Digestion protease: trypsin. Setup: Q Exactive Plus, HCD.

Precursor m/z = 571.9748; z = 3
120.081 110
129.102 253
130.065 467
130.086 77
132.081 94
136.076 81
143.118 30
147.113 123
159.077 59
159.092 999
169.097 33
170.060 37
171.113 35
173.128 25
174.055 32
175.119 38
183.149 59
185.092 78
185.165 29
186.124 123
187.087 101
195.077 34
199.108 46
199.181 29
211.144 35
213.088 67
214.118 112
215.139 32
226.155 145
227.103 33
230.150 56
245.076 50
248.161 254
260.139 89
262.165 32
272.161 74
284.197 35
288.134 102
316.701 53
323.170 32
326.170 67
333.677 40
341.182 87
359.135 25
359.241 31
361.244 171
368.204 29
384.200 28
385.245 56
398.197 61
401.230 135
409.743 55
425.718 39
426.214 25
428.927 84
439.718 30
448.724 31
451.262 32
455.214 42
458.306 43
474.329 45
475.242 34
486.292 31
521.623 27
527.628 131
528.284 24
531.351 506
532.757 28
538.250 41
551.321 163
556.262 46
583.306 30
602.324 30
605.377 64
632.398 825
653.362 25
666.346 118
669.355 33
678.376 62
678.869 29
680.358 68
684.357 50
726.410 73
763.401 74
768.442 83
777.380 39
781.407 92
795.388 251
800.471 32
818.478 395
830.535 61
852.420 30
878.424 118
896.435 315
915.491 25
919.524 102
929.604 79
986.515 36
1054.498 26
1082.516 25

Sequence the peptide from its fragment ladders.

Precursor at m/z 571.9748 and 3+, hence neutral mass 1712.903 Da.

From a start of water plus a proton (19.018), the y ions read from the C-terminal end:
y1 147.113: +128.095 = K
y2 248.161: +101.048 = T
y3 361.244: +113.083 = L/I
y4 474.329: +113.085 = L/I
y5 531.351: +57.022 = G
y6 632.398: +101.047 = T
y7 818.478: +186.080 = W
y8 919.524: +101.046 = T
How far from the last y ion to MH+? 794.39 = a gap that this step does not resolve

The b-ion series, read from the N-terminus, with a start of 1.007 (one proton):
b2 213.088: +212.081 = a gap, perhaps D + P
b3 341.182: +128.094 = K
b5 551.321: +210.139 = a gap, perhaps L/I + P
b6 666.346: +115.025 = D
b7 795.388: +129.042 = E
b8 896.435: +101.047 = T
b9 1082.516: +186.081 = W

Putting the steps together: <212.081>K<210.139>DETWTGLLTK. This is not a full sequence. L = Leu or Ile.

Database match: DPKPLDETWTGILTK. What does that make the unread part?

212.081 = DP (calculated 212.080)
210.139 = PL (calculated 210.137)
The peptide's calculated mass is 1712.899 Da.

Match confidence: confident
Fragment ions:
mz,ion
147.113,y1
248.161,y2
361.244,y3
474.329,y4
531.351,y5
632.398,y6
316.701,y6 2+
818.478,y7
409.743,y7 2+
919.524,y8
213.088,b2
341.182,b3
551.321,b5
666.346,b6
333.677,b6 2+
795.388,b7
398.197,b7 2+
896.435,b8
448.724,b8 2+
1082.516,b9
129.102,y1-H2O
130.086,y1-NH3
230.150,y2-H2O
800.471,y7-H2O
401.230,y7-NH3 2+
451.262,y8-H2O 2+
195.077,b2-H2O
323.170,b3-H2O
777.380,b7-H2O
878.424,b8-H2O
439.718,b8-H2O 2+
532.757,b9-H2O 2+
185.092,a2
143.118,int. GI-CO
159.077,int. TG
171.113,int. GI
183.149,int. PL-CO
211.144,int. PL
215.139,int. LT
226.155,int. PK
245.076,int. DE
260.139,int. TW-CO
272.161,int. TGI
284.197,int. GIL
288.134,int. TW
326.170,int. PLD
385.245,int. TGIL
455.214,int. PLDE
556.262,int. PLDET
680.358,int. PKPLDE
159.092,immonium W